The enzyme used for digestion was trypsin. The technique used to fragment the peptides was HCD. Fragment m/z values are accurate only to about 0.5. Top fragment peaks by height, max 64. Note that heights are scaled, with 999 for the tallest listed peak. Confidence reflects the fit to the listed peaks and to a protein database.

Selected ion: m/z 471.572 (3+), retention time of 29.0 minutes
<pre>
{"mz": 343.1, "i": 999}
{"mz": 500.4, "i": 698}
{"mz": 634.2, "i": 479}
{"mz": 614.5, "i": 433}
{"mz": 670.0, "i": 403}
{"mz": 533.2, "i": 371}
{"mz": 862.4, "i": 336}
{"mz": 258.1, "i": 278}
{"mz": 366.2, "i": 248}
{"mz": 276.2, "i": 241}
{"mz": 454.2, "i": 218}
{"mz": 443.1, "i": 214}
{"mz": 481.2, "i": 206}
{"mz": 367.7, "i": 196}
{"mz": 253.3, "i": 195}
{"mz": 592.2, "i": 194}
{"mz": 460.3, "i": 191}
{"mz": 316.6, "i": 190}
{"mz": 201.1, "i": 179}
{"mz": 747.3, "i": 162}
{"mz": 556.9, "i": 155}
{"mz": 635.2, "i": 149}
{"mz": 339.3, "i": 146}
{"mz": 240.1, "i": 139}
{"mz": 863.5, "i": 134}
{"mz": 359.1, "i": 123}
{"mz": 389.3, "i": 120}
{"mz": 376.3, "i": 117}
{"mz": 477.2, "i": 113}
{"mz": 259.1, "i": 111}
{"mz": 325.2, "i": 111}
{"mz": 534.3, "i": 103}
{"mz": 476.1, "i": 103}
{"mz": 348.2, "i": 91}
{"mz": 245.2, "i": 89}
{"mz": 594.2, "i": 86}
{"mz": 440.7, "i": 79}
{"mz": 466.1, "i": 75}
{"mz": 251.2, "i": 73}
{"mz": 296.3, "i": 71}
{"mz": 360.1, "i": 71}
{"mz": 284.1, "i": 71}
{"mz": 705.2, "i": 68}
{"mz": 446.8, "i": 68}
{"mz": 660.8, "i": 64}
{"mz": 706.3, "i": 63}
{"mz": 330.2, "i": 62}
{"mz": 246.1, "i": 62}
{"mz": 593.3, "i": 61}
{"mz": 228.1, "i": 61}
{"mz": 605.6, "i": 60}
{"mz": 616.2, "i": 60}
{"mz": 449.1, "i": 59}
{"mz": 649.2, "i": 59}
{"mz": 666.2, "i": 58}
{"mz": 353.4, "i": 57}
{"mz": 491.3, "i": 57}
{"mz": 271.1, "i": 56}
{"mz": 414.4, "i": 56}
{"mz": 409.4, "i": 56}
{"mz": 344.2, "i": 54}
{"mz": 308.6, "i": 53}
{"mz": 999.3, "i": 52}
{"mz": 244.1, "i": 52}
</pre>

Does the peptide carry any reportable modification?
Nope.

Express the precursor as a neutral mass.
First m/z − 1.00728, then × 3: 1411.694 Da.

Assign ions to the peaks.
- 258.1: y2-H2O
- 276.2: y2 or b5^2
- 284.1: b3-NH3
- 308.6: y6-H2O^2
- 389.3: y3
- 440.7: b8^2
- 460.3: b9-H2O^2
- 476.1: y4
- 491.3: y9-H2O^2
- 500.4: y9^2
- 533.2: y5
- 534.3: y5 M+1
- 556.9: y10^2
- 614.5: y11^2
- 634.2: y6 or b12^2
- 649.2: b6-NH3
- 666.2: b6
- 747.3: y7
- 862.4: y8
- 863.5: y8 M+1
- 999.3: y9

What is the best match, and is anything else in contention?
{"GQDIHDITGSIEK": 0.99}

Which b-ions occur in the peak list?
b6 and b8.

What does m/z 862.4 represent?
mz=862.4; ion=y8; description=the last 8 residues (DITGSIEK), charge 1+